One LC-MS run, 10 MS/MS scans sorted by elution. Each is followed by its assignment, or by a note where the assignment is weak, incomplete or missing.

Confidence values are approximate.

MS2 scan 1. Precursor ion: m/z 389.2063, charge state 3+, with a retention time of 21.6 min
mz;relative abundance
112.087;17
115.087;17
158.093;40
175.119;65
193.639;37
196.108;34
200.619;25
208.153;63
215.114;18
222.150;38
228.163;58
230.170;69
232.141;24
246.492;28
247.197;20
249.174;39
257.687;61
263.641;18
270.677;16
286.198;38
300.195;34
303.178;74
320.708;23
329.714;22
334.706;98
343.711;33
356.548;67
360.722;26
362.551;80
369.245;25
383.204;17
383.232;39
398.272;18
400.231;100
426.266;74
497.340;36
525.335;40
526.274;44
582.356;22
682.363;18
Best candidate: [TMT6plex]-RGVGS[Phospho]PAGR
Reliability: near certain
Close rivals: none
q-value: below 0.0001
Ion assignments: 112.09 R-NH3 immonium | 158.09 y1-NH3 | 175.12 y1 | 193.64 b1++ | 200.62 y4++ | 215.11 y2-NH3 | 222.15 b2++ | 230.17 whole tag | 232.14 y2 | 263.64 y6-H3PO4++ | 300.20 b4++ | 303.18 y3 | 334.71 b5-H3PO4++ | 356.55 precursor-H3PO4+++ | 383.20 precursor-H2O+++ | 383.23 b6-H3PO4++ | 400.23 y4 | 426.27 b2-NH3 | 525.34 b3-NH3 | 526.27 y6-H3PO4 | 582.36 b4-NH3 | 682.36 y8-H3PO4

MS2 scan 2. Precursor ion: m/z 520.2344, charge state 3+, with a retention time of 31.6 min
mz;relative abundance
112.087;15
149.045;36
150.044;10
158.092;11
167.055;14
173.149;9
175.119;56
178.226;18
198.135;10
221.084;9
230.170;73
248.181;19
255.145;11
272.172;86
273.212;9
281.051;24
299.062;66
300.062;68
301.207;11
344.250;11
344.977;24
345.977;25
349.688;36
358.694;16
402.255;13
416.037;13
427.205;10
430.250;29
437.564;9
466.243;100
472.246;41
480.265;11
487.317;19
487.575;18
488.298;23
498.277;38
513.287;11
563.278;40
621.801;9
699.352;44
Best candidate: [TMT6plex]-AEM[Oxidation]ADSNRS[Phospho]PR
Reliability: likely
Close rivals: [TMT6plex]-AEM[Oxidation]ADS[Phospho]NRSPR (long shot)
Too few site-determining ions to place the modification firmly.
Ion assignments (first sequence): 112.09 R-NH3 immonium | 158.09 y1-NH3 | 175.12 y1 | 230.17 whole tag | 255.15 y2-NH3 | 272.17 y2 | 273.21 a1 | 301.21 b1 | 349.69 y6-H3PO4++ | 402.26 a2 | 430.25 b2 | 487.58 precursor-H3PO4+++ | 513.29 b3-CH4SO | 699.35 b5-CH4SO

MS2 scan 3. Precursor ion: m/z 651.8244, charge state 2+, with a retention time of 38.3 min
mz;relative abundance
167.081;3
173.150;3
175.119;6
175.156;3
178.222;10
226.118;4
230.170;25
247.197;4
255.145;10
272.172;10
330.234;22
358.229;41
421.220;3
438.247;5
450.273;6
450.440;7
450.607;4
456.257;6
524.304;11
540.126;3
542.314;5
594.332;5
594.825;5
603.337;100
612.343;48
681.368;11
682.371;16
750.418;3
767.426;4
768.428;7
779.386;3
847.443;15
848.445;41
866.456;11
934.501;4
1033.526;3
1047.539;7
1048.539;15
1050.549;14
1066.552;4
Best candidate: [TMT6plex]-QPSPQPS[Phospho]PR
Reliability: toss-up
Close rivals: [TMT6plex]-QPS[Phospho]PQPSPR (toss-up)
Too few site-determining ions to place the modification firmly.
Ion assignments (first sequence): 175.12 y1 | 230.17 whole tag | 255.15 y2-NH3 | 272.17 y2 | 330.23 a1 | 358.23 b1 | 524.30 b3-H2O | 542.31 b3 | 767.43 b5

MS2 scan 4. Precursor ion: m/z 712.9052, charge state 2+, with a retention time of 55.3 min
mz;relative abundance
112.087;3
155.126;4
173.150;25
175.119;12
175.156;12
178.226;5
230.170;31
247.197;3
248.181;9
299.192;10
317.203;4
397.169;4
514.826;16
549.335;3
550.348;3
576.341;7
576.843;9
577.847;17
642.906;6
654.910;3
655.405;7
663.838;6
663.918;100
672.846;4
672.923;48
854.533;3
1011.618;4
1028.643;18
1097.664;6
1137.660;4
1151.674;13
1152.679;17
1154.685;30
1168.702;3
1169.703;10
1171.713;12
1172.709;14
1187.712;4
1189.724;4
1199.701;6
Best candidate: [TMT6plex]-S[Phospho]PSK[TMT6plex]AVAAR
Reliability: very likely
Close rivals: none
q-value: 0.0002
Ion assignments: 112.09 R-NH3 immonium | 175.12 y1 | 230.17 whole tag | 397.17 b1 | 514.83 y8++ | 663.92 precursor-H3PO4++ | 1011.62 y8-NH3 | 1028.64 y8

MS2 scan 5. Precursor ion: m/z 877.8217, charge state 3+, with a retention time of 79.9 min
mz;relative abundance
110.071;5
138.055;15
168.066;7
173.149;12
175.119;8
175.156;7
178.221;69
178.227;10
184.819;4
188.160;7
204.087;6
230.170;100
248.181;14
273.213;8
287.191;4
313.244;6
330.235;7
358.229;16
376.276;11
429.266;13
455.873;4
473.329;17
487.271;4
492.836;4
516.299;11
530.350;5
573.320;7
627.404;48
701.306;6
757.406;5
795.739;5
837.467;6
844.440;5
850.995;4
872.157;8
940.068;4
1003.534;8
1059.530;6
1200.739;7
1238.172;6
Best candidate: [TMT6plex]-QASGPSSSGAATTVSEK[TMT6plex]PGPK[TMT6plex]
Reliability: near certain
Close rivals: none
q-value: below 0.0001
Ion assignments: 230.17 whole tag | 330.24 a1 | 358.23 b1 | 376.28 y1 | 429.27 b2 | 473.33 y2 | 492.84 y5++ | 516.30 b3 | 530.35 y3 | 573.32 b4 | 627.40 y4 | 757.41 b6 | 844.44 b7 | 851.00 y13++ | 872.16 precursor-NH3+++ | 1059.53 b10 | 1200.74 y7

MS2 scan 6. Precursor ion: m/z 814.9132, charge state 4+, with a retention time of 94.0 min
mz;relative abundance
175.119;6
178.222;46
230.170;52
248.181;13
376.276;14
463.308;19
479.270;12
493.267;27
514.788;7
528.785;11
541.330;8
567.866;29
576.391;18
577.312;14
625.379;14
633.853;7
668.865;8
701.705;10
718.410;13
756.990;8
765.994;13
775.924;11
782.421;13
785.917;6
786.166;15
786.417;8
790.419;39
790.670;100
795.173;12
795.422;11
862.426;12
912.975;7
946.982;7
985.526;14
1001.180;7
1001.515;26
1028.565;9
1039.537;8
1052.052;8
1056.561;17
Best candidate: [TMT6plex]-TARPNSEAPLSGS[Phospho]EDADDSNK[TMT6plex]LSK[TMT6plex]
Reliability: toss-up
Close rivals: [TMT6plex]-TARPNSEAPLS[Phospho]GSEDADDSNK[TMT6plex]LSK[TMT6plex] (toss-up)
Too few site-determining ions to place the modification firmly.
Ion assignments (first sequence): 230.17 whole tag | 376.28 y1 | 463.31 y2 | 493.27 b7++ | 528.79 b8++ | 541.33 b3-NH3 | 567.87 y6++ | 576.39 y3 | 577.31 b9++ | 625.38 y7++ | 633.85 b10++ | 718.41 y9++ | 775.92 y10++ | 790.42 precursor-H3PO4++++ | 790.67 precursor-H3PO4++++ iso1 | 862.43 b15-H3PO4++ | 946.98 y14-H3PO4++ | 985.53 b7 | 1028.57 a8 | 1039.54 b8-NH3 | 1052.05 y16-H3PO4++ | 1056.56 b8

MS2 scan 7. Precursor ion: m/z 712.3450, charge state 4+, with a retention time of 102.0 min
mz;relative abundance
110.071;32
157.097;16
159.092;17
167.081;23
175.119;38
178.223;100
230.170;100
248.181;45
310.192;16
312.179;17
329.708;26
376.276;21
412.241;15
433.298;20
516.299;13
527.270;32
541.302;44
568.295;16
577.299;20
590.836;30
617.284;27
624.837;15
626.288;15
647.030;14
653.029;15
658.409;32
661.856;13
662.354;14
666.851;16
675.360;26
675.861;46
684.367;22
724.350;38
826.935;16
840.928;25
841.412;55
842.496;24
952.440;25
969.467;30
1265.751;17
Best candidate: [TMT6plex]-RRPS[Phospho]DENSITPSEVQQWTNHR
Reliability: very likely
Close rivals: none
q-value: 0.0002
Ion assignments: 110.07 H immonium | 159.09 W immonium | 175.12 y1 | 230.17 whole tag | 312.18 y2 | 412.24 b5-H3PO4++ | 527.27 y4 | 577.30 b8-H3PO4++ | 617.28 b8-H2O++ | 626.29 b8++ | 684.37 b10-H3PO4++ | 724.35 b10-H2O++ | 840.93 b13-H3PO4++ | 841.41 y6 | 952.44 y7-NH3 | 969.47 y7

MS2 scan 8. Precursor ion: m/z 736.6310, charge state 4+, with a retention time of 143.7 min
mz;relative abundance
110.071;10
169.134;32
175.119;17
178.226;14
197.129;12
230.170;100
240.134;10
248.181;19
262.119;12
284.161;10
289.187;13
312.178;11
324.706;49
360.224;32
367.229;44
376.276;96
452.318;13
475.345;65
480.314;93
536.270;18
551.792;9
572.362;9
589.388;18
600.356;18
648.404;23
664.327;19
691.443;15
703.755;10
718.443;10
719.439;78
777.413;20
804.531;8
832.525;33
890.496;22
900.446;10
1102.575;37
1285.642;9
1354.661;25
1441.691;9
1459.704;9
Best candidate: [TMT6plex]-HIPAALPVSGTLSSS[Phospho]NPDLLQSHHR
Reliability: toss-up
Close rivals: [TMT6plex]-HIPAALPVSGTLSS[Phospho]SNPDLLQSHHR (long shot); [TMT6plex]-HIPAALPVSGTLS[Phospho]SSNPDLLQSHHR (long shot); [TMT6plex]-HIPAALPVS[Phospho]GTLSSSNPDLLQSHHR (long shot)
Too few site-determining ions to place the modification firmly.
Ion assignments (first sequence): 110.07 H immonium | 169.13 PV-CO internal | 175.12 y1 | 197.13 PV internal | 230.17 whole tag | 240.13 PAA internal | 284.16 PVS internal | 289.19 b3++ | 312.18 y2 | 324.71 b4++ | 360.22 b5++ | 367.23 b1 | 452.32 a2 | 480.31 b2 | 536.27 y4 | 551.79 y9++ | 648.40 b4 | 664.33 y5 | 691.44 a5 | 719.44 b5 | 777.41 y6 | 804.53 a6 | 832.53 b6 | 890.50 y7 | 1102.58 y9 | 1285.64 y11-H3PO4 | 1459.70 y13-H3PO4

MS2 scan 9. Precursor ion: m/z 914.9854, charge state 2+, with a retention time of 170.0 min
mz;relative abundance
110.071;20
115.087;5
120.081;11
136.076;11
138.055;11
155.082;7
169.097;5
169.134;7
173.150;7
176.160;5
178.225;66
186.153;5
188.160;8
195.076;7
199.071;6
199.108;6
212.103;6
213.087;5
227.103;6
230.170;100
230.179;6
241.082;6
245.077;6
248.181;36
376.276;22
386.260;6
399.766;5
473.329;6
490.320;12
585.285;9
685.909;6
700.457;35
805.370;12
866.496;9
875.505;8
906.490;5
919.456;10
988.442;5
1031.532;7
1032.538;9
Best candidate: [TMT6plex]-GNS[Phospho]DGYIIPINK[TMT6plex]
Reliability: very likely
Close rivals: none
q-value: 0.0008
Ion assignments: 136.08 Y immonium | 230.17 whole tag | 376.28 y1 | 490.32 y2 | 585.29 b4-H3PO4 | 700.46 y4 | 805.37 b6-H3PO4 | 1031.53 b8-H3PO4 | 1032.54 b8-H3PO4 iso1

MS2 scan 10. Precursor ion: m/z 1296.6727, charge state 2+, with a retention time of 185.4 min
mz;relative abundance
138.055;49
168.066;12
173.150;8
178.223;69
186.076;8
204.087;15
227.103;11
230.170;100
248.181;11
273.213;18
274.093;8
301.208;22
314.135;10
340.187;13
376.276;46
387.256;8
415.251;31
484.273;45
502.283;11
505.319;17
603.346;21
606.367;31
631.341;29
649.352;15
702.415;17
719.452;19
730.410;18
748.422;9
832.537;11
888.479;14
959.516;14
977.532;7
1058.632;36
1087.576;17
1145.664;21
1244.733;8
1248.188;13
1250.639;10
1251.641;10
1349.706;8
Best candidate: [TMT6plex]-ANSFVGT[Phospho]AQYVSPELLTEK[TMT6plex]
Reliability: near certain
Close rivals: none
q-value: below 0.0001
Ion assignments: 227.10 PE internal | 230.17 whole tag | 273.21 a1 | 301.21 b1 | 314.14 SPE internal | 340.19 PEL internal | 376.28 y1 | 387.26 a2 | 415.25 b2 | 484.27 b3-H2O | 502.28 b3 | 505.32 y2 | 606.37 y3 | 631.34 b4-H2O | 649.35 b4 | 719.45 y4 | 730.41 b5-H2O | 748.42 b5 | 832.54 y5 | 888.48 b7-H3PO4 | 959.52 b8-H3PO4 | 1058.63 y7 | 1087.58 b9-H3PO4 | 1145.66 y8 | 1244.73 y9 | 1250.64 b10-H3PO4 | 1251.64 b10-H3PO4 iso1 | 1349.71 b11-H3PO4

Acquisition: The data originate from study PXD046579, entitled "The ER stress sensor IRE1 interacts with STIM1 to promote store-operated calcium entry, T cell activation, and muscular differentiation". Species of origin: Mus musculus. Phosphoproteomic comparison of IRE1 knockout mouse embryonic fibroblasts with knockout cells re-expressing HA-tagged IRE1, grown in 25 mM glucose medium. Biological replicates of both genotypes were TMT-labelled, pooled and analysed in a single multiplexed run after phosphopeptide enrichment. Experimental condition: strain: mouse embryonic fibroblasts; material: cells; medium: 25 mM glucose medium; extract: Fe-NTA phosphopeptide enrichment; mixed genotypes: IRE1 knockout and IRE1 knockout with IRE1-HA re-expression. Proteolysis was carried out with trypsin. Instrument: Orbitrap Fusion Lumos; fragmentation: HCD.